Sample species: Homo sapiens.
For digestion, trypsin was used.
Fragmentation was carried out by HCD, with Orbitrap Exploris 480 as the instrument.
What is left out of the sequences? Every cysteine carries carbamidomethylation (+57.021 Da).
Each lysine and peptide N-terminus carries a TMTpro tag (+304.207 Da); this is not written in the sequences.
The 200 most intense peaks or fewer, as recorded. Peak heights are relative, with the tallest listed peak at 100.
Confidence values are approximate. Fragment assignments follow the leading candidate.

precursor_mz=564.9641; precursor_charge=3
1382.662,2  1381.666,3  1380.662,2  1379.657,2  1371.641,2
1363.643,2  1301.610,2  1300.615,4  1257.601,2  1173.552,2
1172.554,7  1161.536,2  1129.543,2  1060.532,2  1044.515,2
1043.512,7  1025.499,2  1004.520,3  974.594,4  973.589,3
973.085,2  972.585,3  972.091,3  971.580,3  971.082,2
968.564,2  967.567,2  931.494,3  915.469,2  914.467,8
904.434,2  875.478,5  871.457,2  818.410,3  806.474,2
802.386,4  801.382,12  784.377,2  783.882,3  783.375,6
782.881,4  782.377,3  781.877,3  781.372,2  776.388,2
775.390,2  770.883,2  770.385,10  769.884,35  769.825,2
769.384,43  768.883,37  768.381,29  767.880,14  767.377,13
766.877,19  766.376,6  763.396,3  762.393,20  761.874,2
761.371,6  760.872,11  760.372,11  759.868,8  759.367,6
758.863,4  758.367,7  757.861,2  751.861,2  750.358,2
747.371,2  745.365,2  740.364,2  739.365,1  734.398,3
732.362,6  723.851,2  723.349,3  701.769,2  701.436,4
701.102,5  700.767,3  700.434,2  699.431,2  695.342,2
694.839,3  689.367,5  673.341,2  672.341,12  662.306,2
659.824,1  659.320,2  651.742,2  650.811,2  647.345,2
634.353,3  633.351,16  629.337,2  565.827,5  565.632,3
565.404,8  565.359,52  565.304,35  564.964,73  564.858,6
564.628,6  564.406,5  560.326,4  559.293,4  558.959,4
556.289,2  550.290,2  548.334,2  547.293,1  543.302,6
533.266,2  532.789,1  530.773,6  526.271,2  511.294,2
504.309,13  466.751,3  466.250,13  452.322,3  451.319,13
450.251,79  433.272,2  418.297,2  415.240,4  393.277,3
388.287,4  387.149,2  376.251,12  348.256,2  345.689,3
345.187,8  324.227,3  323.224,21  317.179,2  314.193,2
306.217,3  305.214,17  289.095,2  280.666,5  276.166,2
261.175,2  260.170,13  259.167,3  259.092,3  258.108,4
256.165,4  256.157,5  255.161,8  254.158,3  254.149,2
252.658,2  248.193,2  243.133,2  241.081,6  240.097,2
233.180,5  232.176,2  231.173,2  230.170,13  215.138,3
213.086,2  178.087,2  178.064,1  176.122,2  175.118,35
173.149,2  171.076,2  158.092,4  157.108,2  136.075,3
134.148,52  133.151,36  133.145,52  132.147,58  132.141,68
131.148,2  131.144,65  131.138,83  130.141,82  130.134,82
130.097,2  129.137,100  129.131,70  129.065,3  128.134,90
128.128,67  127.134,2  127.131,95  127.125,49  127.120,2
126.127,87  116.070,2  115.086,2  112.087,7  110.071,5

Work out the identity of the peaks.
175.118 -> y1+ | 560.326 -> y4+ | 280.666 -> y4++ | 689.367 -> y5+ | 345.187 -> y5++ | 818.410 -> y6+ | 931.494 -> y7+ | 466.250 -> y7++ | 1060.532 -> y8+ | 530.773 -> y8++ | 659.320 -> y10++ | 376.251 -> b1+ | 504.309 -> b2+ | 633.351 -> b3+ | 762.393 -> b4+ | 875.478 -> b5+ | 1004.520 -> b6+ | 157.108 -> y1-H2O+ | 158.092 -> y1-NH3+ | 314.193 -> y2-NH3+ | 415.240 -> y3-NH3+ | 543.302 -> y4-NH3+ | 672.341 -> y5-NH3+ | 801.382 -> y6-NH3+ | 914.467 -> y7-NH3+ | 1043.512 -> y8-NH3+ | 1172.554 -> y9-NH3+ | 1300.615 -> y10-NH3+ | 650.811 -> y10-NH3++ | 745.365 -> b4-NH3+ | 348.256 -> a1+ | 734.398 -> a4+ | 558.959 -> prec-H2O+++ | 564.964 -> prec+++ | 387.149 -> int QQ[Deamidated]E | 112.087 -> imm(R-NH3) | 305.214 -> intact tag | 126.127 -> reporter ion | 127.120 -> reporter ion | 127.125 -> reporter ion | 127.131 -> reporter ion | 127.134 -> reporter ion | 128.128 -> reporter ion | 128.134 -> reporter ion | 129.131 -> reporter ion | 129.137 -> reporter ion | 130.134 -> reporter ion | 130.141 -> reporter ion | 131.138 -> reporter ion | 131.144 -> reporter ion | 131.148 -> reporter ion | 132.141 -> reporter ion | 132.147 -> reporter ion | 133.145 -> reporter ion | 133.151 -> reporter ion | 134.148 -> reporter ion | 176.122 -> y1+ isotope | 306.217 -> intact tag isotope | 345.689 -> y5++ isotope | 466.751 -> y7++ isotope | 559.293 -> prec-H2O+++ isotope | 565.304 -> prec+++ isotope | 634.353 -> b3+ isotope | 659.824 -> y10++ isotope | 673.341 -> y5-NH3+ isotope | 763.396 -> b4+ isotope | 802.386 -> y6-NH3+ isotope | 915.469 -> y7-NH3+ isotope | 1044.515 -> y8-NH3+ isotope | 1173.552 -> y9-NH3+ isotope | 1301.610 -> y10-NH3+ isotope

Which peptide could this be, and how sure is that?
AQQ[Deamidated]ELEEQTRR
Posterior probability: 99%

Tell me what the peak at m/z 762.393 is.
The ion b4+ accounts for m/z 762.393: the first 4 residues (AQQE), charge 1+.